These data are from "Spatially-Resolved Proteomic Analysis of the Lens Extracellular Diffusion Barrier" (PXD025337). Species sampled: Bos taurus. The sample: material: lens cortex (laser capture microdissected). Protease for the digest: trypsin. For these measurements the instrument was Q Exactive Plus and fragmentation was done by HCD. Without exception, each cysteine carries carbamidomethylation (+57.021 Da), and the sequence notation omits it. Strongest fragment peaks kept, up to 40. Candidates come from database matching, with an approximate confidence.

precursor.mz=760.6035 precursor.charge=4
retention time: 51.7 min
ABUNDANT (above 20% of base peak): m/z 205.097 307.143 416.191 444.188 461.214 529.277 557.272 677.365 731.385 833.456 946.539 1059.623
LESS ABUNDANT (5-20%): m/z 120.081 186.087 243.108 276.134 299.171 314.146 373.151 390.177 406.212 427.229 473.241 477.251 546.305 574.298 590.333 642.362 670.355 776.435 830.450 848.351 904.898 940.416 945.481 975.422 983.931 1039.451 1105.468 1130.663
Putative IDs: {"YRLPSNVDQSALSCSLSADGMLTFSGPK + a calcium ion in place of two protons (+37.947 Da) (site open)": "low, 40%"}
Peak assignments: 731.385 (b6) | 945.481 (b8) | 120.081 (F immonium) | 848.351 (y16^2+) | 983.931 (y19^2+) | 904.898 (y17^2+) | 975.422 (y19-NH3^2+) | 830.450 (b7) | 940.416 (y18^2+) | 473.241 (b8^2+) | 1039.451 (y20-NH3^2+) | 1105.468 (y21^2+)